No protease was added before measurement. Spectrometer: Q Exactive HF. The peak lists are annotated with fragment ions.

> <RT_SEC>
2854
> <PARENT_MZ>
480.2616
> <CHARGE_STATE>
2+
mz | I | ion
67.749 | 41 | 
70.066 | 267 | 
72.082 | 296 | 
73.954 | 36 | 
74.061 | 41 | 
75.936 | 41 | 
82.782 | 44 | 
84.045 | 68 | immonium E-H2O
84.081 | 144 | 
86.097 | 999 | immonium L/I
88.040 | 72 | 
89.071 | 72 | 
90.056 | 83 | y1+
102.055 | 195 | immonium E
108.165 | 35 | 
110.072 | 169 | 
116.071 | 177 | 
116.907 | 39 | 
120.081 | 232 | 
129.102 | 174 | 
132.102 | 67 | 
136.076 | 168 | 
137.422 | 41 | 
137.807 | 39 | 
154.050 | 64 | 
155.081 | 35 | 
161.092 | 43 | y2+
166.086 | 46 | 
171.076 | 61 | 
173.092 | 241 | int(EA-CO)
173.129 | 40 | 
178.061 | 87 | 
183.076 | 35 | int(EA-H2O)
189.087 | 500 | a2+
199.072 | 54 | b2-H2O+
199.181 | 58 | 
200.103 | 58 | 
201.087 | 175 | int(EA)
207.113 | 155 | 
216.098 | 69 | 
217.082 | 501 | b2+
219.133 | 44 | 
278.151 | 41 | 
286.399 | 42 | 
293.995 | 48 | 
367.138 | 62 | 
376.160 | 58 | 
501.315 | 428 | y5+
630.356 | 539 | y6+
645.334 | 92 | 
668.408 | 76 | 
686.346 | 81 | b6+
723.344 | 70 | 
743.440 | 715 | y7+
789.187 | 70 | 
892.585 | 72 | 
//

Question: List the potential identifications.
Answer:
1. SEIEARIAA: 0.99

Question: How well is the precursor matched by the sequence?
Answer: Since the calculated m/z is 480.2615, the error works out to +0.3 ppm.

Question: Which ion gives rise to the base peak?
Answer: The ion immonium L/I gives the peak at m/z 86.097; it corresponds to the immonium ion of leucine or isoleucine.